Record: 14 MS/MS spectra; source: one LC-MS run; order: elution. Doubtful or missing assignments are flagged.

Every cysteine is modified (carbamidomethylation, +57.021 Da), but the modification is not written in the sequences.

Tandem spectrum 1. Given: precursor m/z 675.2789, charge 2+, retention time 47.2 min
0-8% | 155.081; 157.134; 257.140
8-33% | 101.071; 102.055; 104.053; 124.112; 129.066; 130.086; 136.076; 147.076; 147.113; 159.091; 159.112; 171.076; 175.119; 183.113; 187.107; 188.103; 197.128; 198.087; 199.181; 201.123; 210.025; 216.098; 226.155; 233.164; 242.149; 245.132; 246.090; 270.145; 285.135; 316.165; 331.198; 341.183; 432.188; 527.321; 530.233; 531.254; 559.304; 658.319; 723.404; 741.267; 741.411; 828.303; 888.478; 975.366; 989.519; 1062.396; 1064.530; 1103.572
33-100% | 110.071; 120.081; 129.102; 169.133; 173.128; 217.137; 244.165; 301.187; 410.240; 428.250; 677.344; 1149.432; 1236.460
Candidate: no reliable match

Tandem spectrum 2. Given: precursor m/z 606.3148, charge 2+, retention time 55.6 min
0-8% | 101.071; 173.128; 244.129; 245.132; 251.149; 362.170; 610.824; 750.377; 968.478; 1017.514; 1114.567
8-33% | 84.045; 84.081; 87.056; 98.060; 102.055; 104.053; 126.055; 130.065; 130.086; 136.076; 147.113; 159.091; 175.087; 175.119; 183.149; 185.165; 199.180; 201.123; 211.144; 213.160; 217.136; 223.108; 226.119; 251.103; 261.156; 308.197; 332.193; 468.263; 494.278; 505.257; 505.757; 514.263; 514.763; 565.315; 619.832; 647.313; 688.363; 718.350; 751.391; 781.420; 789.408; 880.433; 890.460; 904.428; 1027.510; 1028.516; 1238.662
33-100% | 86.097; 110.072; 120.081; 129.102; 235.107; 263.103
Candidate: not identified

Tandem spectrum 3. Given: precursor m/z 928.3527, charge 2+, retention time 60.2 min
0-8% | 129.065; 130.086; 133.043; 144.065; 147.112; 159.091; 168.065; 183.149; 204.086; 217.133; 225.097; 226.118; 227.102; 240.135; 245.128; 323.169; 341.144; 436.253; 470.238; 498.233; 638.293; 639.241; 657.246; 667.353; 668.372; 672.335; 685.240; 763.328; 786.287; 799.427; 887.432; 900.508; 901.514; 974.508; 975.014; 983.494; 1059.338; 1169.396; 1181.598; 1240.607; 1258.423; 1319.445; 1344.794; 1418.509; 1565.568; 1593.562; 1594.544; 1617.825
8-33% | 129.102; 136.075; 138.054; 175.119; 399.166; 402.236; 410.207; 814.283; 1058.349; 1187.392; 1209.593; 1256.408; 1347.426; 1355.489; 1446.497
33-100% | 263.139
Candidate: no reliable match

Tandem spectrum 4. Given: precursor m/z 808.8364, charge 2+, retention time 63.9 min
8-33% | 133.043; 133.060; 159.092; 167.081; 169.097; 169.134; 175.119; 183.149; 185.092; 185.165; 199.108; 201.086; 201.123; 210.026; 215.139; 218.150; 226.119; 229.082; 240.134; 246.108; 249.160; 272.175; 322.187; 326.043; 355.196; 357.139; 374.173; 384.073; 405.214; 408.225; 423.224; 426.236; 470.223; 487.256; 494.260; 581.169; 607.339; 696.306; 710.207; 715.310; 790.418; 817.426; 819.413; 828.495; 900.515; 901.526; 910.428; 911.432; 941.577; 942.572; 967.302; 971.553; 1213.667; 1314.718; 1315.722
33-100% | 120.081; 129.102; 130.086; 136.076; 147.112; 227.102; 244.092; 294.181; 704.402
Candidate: unassigned

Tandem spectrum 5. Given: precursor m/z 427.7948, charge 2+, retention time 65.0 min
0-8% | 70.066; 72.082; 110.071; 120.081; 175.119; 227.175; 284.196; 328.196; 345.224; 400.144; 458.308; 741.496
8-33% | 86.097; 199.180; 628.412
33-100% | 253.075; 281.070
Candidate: LLGLLGLR
Assignment confidence: 95%
Alternatives: -
Modifications: none; Precursor error: +0.1 ppm; Bonds covered: 6 of 7; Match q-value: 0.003
Explained peaks:
86.097  L/I immonium
175.119  y1
199.180  a2
227.175  b2
284.196  b3
328.196  y3-NH3
345.224  y3
458.308  y4
628.412  y6
741.496  y7

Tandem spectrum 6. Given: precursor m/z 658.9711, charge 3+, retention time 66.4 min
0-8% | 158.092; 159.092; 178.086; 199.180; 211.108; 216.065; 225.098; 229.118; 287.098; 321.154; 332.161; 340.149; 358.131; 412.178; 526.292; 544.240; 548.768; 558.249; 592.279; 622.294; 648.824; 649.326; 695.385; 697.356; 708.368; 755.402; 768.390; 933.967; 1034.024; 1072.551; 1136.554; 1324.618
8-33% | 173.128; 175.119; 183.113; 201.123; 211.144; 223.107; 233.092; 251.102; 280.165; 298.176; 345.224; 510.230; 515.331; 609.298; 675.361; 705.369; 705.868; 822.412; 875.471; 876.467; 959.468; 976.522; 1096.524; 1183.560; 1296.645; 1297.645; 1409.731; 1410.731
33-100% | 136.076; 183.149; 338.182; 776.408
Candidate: not identified

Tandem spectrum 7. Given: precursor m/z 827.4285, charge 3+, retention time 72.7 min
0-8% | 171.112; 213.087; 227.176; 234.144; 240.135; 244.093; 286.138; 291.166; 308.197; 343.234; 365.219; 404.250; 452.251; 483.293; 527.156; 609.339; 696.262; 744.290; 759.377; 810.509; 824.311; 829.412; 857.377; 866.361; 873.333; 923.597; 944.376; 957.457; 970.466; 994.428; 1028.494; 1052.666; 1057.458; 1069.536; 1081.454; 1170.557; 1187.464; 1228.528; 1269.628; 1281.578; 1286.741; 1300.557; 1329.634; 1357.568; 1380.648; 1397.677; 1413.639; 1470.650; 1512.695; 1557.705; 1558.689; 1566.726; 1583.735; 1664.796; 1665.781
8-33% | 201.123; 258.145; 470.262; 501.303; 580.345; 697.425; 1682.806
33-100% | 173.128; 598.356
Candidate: unidentified

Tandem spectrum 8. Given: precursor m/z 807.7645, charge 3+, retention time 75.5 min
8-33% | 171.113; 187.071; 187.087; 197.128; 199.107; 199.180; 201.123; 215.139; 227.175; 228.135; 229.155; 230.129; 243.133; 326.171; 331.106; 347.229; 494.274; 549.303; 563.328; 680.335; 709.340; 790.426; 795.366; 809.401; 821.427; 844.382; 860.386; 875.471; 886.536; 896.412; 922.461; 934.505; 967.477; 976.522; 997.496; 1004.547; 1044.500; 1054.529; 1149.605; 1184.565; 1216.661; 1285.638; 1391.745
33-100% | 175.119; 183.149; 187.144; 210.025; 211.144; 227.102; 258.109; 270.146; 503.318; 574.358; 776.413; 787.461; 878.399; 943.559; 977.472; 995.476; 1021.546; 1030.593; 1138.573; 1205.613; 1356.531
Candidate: not identified

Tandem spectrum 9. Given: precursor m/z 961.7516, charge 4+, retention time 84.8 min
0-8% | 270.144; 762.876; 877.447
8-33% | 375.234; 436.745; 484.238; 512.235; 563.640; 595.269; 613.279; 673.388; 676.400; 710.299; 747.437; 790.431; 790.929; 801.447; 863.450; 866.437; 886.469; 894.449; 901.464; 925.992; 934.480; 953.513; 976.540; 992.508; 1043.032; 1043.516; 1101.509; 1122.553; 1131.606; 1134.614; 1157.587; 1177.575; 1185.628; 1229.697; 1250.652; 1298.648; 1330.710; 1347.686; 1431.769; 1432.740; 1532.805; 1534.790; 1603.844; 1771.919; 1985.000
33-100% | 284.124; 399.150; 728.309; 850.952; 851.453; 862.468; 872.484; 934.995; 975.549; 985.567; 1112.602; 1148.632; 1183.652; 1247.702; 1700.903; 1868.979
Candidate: not identified
Seems to contain ions of: KGSITSVQAIYVPADDLTDPAPATTFAHLDATTVLSR [z=4] - y3 375.234, b7 673.388, y6 676.400, y7 747.437, b8 801.447, y8 862.468, b9 872.484, y9 975.549, b10 985.567, y10 1112.602, b11 1148.632, b12 1247.702, y12 1330.710, y14 1532.805, y15 1603.844, y16 1700.903, y18 1868.979

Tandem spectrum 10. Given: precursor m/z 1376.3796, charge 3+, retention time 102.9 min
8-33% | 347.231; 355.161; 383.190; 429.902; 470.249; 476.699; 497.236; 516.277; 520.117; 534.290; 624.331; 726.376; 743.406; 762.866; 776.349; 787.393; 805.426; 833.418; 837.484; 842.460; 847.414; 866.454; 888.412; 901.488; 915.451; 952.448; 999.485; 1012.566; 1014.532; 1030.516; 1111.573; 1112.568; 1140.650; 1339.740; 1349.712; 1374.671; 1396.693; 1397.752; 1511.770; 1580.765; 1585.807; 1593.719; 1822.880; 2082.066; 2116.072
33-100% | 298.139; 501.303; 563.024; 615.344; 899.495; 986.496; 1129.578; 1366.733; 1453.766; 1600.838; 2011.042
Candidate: unidentified
Seems to contain ions of: EYKLPDGNIVPIGDQLYQAPEALFSPEQLGVQNPGLSK [z=3] - y3 347.231, y5 501.303, b4 534.290, y6 615.344, y7 743.406, y9 899.495, b9 1030.516, y13 1366.733, y14 1453.766, b14 1511.770, y15 1600.838, y19 2011.042

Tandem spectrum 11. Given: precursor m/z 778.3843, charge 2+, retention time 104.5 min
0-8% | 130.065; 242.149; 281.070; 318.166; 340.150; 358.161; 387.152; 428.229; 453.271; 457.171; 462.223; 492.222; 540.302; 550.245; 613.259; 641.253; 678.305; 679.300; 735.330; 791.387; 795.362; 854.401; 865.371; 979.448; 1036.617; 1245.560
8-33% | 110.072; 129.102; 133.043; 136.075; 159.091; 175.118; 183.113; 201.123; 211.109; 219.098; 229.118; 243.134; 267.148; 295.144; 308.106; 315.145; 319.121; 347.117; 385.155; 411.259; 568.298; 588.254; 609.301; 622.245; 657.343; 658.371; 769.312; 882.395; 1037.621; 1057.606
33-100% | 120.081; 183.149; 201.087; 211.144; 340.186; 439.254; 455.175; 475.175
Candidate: no peptide assigned

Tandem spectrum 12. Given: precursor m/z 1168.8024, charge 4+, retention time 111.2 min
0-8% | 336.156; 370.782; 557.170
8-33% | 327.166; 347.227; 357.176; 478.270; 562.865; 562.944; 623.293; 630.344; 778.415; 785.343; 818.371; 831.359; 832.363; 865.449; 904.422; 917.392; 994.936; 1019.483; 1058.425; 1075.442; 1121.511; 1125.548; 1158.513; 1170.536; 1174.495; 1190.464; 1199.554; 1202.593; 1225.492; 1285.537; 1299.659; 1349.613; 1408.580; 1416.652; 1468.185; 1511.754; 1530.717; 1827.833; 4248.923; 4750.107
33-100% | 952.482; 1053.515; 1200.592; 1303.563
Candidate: no confident match

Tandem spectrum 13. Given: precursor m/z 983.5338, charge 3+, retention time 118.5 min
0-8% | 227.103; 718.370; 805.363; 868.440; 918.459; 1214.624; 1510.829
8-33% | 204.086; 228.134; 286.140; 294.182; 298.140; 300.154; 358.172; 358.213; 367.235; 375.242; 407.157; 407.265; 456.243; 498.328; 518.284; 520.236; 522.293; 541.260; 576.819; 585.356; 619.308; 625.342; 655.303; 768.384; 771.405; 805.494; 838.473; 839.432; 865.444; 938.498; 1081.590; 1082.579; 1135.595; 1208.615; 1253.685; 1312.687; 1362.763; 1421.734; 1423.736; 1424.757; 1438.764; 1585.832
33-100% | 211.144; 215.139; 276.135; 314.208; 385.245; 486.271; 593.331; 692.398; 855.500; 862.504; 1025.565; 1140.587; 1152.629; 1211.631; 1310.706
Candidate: unidentified
Seems to contain ions of: TIVAINKDPEAPIFQVADYGIVADLFK [z=3] - b2 215.139, y2 294.182, b3 314.208, b4 385.245, y3 407.265, b5 498.328, y4 522.293, y5 593.331, y6 692.398, b8 855.500, y8 862.504, y9 1025.565, b10 1081.590, y10 1140.587, b11 1152.629, y11 1211.631, y12 1310.706, b13 1362.763, y13 1438.764, y14 1585.832

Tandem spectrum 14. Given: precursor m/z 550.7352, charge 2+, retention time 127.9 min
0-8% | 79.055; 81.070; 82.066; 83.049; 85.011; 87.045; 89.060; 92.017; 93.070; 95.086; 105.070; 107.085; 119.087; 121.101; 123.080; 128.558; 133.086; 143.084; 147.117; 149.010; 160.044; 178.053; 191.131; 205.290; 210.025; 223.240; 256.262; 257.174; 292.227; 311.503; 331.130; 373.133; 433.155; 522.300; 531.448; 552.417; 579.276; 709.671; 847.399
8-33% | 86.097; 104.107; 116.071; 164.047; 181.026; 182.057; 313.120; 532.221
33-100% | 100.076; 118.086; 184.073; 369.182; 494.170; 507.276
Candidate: VHCADGPCGK
Assignment confidence: 55%
Alternatives: -
Explained peaks: no ion series assigned

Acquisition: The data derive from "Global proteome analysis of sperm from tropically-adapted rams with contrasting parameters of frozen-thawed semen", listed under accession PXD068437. The material is from Ovis aries. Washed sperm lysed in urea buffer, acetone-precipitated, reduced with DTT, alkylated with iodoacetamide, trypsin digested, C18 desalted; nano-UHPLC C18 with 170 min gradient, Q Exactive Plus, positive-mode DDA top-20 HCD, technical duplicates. Experimental condition: strain: hair sheep. The digesting enzyme was trypsin. Acquisition was done on Q Exactive Plus.